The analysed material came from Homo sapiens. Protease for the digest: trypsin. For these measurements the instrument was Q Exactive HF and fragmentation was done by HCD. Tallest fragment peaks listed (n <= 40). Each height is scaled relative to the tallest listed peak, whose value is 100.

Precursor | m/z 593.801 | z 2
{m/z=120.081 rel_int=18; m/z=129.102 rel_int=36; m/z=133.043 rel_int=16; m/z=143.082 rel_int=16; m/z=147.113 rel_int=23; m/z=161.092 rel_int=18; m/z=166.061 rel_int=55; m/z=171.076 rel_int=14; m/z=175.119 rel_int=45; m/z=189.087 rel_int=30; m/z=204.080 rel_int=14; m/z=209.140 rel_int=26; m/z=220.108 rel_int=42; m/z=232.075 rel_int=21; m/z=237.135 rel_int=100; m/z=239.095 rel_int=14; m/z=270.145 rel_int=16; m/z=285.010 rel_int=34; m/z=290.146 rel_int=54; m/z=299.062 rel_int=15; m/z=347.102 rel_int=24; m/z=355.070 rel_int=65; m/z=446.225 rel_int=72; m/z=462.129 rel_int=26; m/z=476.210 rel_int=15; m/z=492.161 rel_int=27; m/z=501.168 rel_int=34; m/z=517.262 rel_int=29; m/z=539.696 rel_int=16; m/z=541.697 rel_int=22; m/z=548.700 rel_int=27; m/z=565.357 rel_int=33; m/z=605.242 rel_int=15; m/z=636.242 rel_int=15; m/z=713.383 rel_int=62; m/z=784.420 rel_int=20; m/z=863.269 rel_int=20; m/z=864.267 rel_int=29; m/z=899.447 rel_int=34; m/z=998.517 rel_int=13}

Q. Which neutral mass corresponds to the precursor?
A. A neutral mass of 1185.587 Da follows from (m/z − 1.00728) × 2.

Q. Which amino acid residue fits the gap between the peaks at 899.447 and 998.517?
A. Here the gap is 99.070, a match for valine (V) with its residue mass of 99.068.

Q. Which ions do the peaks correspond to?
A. 147.113 [y1]; 446.225 [y4]; 517.262 [y5]; 713.383 [y7]; 784.420 [y8]; 899.447 [y9]; 998.517 [y10]; 189.087 [b2]; 129.102 [y1-H2O]; 171.076 [b2-H2O]; 270.145 [b3-H2O]; 161.092 [a2]

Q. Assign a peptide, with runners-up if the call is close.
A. STVDAPVAPSDK
Est. probability: 99%
Competing matches: none

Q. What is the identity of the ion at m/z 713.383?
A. The ion y7 accounts for m/z 713.383: the last 7 residues (PVAPSDK), charge 1+.

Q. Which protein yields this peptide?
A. Presequence protease, mitochondrial (PITRM1, Q5JRX3), residues 961 to 972.

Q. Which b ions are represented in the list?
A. b2.